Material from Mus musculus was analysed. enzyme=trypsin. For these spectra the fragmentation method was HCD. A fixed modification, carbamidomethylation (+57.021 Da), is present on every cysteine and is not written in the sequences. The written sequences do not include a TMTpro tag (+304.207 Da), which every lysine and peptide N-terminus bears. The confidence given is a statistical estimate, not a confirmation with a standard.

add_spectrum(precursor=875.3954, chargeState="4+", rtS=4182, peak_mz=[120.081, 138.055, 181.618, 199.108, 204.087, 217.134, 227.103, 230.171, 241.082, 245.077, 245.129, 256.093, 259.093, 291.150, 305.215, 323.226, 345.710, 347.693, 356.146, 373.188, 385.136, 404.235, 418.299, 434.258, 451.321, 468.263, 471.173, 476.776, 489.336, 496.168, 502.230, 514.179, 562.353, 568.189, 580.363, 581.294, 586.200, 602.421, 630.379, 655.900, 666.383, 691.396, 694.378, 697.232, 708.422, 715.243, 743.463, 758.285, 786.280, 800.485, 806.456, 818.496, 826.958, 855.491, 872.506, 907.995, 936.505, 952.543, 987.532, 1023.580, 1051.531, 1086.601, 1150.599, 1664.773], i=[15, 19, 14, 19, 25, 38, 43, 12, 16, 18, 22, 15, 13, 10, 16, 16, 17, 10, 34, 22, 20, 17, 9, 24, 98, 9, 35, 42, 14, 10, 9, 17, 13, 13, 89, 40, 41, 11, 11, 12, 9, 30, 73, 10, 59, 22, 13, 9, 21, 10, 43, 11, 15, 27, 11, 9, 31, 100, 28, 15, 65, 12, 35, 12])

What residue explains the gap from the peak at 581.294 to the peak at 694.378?
The residue matching the gap of 113.084 is leucine or isoleucine (L/I), residue mass 113.084.

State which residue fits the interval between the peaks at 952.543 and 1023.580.
A gap of 71.037 fits alanine (A), residue mass 71.037.

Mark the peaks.
imm F: 120.081
int EP-CO: 199.108
int PF-CO: 217.134
int EP: 227.103
int EE-H2O: 241.082
int ED: 245.077
int PF: 245.129
int EE: 259.093
cleaved tag: 305.215
y3-H2O++: 345.710
int EEP: 356.146
int PFQ: 373.188
b1: 434.258
y1: 451.321
y5-NH3++: 468.263
int PEED: 471.173
y5++: 476.776
int PFQE: 502.230
y2-H2O: 562.353
y2: 580.363
b2: 581.294
int PEEDD: 586.200
b3-CH4SO: 630.379
a3: 666.383
y3-NH3: 691.396
b3: 694.378
y3: 708.422
int PEEDDE: 715.243
b4-CH4SO: 743.463
y4: 855.491
b5-CH4SO: 872.506
b5: 936.505
y5: 952.543
b6-CH4SO: 987.532
y6: 1023.580
b6: 1051.531
b7-CH4SO: 1086.601
b7: 1150.599

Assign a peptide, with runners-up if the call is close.
EM(+15.99)LLEDVGS(+79.97)EEEPEEDDEAPFQEK
Confidence: 99%

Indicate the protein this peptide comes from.
Nuclear ubiquitous casein and cyclin-dependent kinase substrate 1 (Nucks1, Q80XU3), residues 105 to 128.

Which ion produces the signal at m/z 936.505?
The ion b5 gives the peak at m/z 936.505; it corresponds to the first 5 residues (EMLLE), charge 1+.

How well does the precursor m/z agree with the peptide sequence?
m/z calculated: 875.3936. Resulting error: +2.0 ppm.